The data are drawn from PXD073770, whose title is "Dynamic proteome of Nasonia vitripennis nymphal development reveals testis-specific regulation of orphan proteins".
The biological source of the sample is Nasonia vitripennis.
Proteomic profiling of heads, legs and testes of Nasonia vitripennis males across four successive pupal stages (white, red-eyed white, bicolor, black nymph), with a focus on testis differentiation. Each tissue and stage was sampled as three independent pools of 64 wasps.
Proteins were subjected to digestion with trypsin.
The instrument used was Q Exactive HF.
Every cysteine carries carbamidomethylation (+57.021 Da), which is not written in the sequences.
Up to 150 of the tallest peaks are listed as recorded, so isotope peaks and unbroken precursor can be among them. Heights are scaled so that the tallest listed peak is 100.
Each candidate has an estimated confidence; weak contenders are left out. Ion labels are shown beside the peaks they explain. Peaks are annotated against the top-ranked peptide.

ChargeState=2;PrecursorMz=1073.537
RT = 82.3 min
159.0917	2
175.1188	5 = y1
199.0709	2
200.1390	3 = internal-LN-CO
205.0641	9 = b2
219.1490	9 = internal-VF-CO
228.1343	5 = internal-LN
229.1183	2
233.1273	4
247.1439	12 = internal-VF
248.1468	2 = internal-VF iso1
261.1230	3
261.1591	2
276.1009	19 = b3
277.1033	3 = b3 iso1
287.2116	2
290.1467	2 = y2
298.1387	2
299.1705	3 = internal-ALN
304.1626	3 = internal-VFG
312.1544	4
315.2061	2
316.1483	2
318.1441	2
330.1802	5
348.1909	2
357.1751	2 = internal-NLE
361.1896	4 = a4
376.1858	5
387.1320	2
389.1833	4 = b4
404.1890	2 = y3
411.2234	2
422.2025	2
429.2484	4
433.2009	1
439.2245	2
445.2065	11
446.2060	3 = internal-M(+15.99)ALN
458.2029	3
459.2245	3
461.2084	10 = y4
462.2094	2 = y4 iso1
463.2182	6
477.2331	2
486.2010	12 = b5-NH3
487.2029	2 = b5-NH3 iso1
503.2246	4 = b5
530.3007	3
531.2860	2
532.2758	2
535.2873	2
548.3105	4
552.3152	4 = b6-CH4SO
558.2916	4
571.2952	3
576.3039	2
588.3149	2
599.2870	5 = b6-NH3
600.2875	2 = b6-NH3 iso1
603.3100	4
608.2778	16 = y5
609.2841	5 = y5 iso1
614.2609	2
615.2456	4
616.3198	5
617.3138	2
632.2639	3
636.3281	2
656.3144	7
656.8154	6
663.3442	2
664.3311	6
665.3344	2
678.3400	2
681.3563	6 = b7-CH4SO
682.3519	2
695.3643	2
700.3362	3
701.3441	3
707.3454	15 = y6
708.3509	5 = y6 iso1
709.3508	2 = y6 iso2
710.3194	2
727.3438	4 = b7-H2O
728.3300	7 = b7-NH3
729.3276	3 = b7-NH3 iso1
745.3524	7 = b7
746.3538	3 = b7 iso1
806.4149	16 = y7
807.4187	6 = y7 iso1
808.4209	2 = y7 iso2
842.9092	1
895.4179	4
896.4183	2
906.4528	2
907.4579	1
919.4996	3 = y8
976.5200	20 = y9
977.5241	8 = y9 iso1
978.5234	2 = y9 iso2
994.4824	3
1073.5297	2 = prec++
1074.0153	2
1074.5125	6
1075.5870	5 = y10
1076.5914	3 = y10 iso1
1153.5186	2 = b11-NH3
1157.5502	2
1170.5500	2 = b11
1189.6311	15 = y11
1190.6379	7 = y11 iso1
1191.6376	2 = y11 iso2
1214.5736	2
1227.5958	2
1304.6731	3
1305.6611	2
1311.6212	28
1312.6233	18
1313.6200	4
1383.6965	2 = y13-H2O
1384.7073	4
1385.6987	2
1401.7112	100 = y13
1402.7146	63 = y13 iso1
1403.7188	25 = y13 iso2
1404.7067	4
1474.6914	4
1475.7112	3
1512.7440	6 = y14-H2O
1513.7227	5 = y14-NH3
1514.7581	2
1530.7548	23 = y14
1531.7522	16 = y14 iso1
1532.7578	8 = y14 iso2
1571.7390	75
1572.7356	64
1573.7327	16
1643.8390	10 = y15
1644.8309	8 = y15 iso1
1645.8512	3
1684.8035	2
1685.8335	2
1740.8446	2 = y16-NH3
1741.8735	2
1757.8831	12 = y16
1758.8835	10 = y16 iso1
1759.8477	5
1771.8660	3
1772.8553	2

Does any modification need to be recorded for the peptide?
Yes, list oxidation on M2.

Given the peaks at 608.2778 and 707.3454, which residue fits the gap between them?
For a gap of 99.0676, the match is valine (V), with residue mass 99.0684.

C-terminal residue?
R (arginine).

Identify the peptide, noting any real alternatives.
GM(+15.99)ALNLEPDNVGIVVFGNDR
Probability correct: 99%

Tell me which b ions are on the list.
b2, b3, b4, b5, b7 and b11.

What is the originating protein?
ATP synthase subunit alpha (100118763, A0A7M6UW39), residues 97 to 116.

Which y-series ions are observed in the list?
y1, y2, y3, y4, y5, y6, y7, y8, y9, y10, y11, y13, y14, y15 and y16.